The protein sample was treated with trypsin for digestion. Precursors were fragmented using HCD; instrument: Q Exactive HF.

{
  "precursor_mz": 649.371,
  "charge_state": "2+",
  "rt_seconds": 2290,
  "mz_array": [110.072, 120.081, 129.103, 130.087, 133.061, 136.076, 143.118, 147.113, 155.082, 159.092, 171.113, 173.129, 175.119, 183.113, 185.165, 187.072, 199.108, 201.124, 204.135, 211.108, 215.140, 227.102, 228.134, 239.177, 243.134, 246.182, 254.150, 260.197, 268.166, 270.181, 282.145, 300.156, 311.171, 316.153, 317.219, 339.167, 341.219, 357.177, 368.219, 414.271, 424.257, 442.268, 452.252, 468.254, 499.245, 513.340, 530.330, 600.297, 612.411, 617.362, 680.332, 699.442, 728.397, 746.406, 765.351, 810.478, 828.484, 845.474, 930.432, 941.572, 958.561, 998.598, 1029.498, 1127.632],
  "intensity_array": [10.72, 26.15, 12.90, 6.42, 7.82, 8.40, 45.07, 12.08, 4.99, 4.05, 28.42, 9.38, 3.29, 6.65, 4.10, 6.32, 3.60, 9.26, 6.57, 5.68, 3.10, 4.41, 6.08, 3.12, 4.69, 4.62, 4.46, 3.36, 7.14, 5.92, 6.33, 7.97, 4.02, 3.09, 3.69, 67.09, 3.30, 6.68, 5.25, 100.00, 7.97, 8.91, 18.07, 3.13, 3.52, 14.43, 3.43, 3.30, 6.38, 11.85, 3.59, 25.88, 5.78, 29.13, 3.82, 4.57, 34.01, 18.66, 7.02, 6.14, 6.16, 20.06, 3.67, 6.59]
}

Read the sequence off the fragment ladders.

In neutral form, the 2+ precursor at m/z 649.371 has a mass of 1296.727 Da.

y series, read from the C-terminus, beginning at water plus a proton (19.018):
y1 147.113: +128.095 = K
y2 260.197: +113.084 = L/I
y3 317.219: +57.022 = G
y4 414.271: +97.052 = P
y5 513.340: +99.069 = V
y6 612.411: +99.071 = V
y7 699.442: +87.031 = S
y8 828.484: +129.042 = E
y9 941.572: +113.088 = L/I
y10 998.598: +57.026 = G
y11 1127.632: +129.034 = E
Delta mass, final y ion to intact peptide (MH+): 170.10 = a gap that could be A + V, or G + L/I

b ladder, starting at 1.007 for a proton, read from the N-terminus:
b2 171.113: +170.106 = a gap that could be A + V, or G + L/I
b3 300.156: +129.043 = E
b4 357.177: +57.021 = G

Putting the steps together: [170.106]EGLESVVPGLK. This is not a full sequence. I and L are not distinguished.

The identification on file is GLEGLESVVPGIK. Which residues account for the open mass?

The gap of 170.106 is GL, calculated 170.106.
Total: 1296.729 Da calculated, 1296.727 Da from the precursor.

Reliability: very strong, 99%
Fragment ions: y1 147.11 | y2 260.20 | y3 317.22 | y4 414.27 | y5 513.34 | y6 612.41 | y7 699.44 | y8 828.48 | y9 941.57 | y10 998.60 | y11 1127.63 | b2 171.11 | b3 300.16 | b4 357.18 | y1-H2O 129.10 | y1-NH3 130.09 | y7-H2O++ 341.22 | y8-H2O 810.48 | b3-H2O 282.15 | b4-H2O 339.17 | b5-H2O 452.25 | a2 143.12 | int(PG) 155.08 | int(EG) 187.07 | int(LE-CO) 215.14 | int(LE) 243.13 | int(VPG) 254.15 | int(PGI) 268.17 | int(ESV) 316.15